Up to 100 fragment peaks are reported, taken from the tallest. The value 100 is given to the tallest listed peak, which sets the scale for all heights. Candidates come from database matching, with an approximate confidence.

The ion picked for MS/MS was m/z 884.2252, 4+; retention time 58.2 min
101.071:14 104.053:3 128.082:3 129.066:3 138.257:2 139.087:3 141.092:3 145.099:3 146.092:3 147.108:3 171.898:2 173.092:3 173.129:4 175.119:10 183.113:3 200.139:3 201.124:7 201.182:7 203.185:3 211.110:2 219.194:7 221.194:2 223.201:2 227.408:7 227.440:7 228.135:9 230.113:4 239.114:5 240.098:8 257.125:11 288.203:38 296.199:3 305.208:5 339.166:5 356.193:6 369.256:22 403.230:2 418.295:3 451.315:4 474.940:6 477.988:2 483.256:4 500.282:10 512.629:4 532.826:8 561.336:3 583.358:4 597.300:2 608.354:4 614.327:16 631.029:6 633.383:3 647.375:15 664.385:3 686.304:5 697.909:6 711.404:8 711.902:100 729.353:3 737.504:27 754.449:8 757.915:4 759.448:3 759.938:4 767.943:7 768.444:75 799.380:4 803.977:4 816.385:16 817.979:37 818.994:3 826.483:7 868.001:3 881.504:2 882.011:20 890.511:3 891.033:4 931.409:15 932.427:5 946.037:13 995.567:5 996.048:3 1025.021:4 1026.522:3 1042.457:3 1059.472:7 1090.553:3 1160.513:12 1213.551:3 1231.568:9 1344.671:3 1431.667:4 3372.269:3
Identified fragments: 101.071 = imm(Q); 145.099 = internal AT-CO; 173.092 = internal AT; 173.129 = internal LS-CO; 175.119 = y1+; 183.113 = internal LS-H2O; 200.139 = internal VQ-CO; 201.124 = internal LS; 228.135 = internal VQ; 230.113 = internal TQ; 257.125 = internal QQ; 288.203 = y2+; 356.193 = internal VQQ; 369.256 = b1++; 403.230 = y3+; 483.256 = y4-NH3+; 500.282 = y4+; 532.826 = b4++; 583.358 = b5++; 597.300 = y5-NH3+; 614.327 = y5+; 647.375 = b6++; 711.902 = b7++; 729.353 = y6+; 737.504 = b1+; 759.448 = b8-H2O++; 759.938 = b8-NH3++; 768.444 = b8++; 816.385 = y7+; 817.979 = b9++; 882.011 = b10++; 931.409 = y8+; 946.037 = b11++; 995.567 = b12++; 1042.457 = y9-NH3+; 1059.472 = y9+; 1160.513 = y10+; 1213.551 = y11-H2O+; 1231.568 = y11+; 1431.667 = y13+
Peptide: [iTRAQ8plex]-K[iTRAQ8plex]PTETQELVQQVLSLATQDSDNPDLR
Estimated probability: 99%
PTMs: an iTRAQ 8-plex tag on the N-terminus and an iTRAQ 8-plex tag on K1 | Formula: C137[13C]14H253N41[15N]2O53 | Matched intensity: 72% | Backbone bonds with an ion: 22 of 25 | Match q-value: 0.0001 | Protein's organism: Capra hircus | Observed mass: 3532.872 Da

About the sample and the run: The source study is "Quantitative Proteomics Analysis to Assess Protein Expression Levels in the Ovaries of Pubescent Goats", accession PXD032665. The origin of the sample is Capra hircus. Proteins were digested with trypsin. The peptides were measured on Q Exactive HF.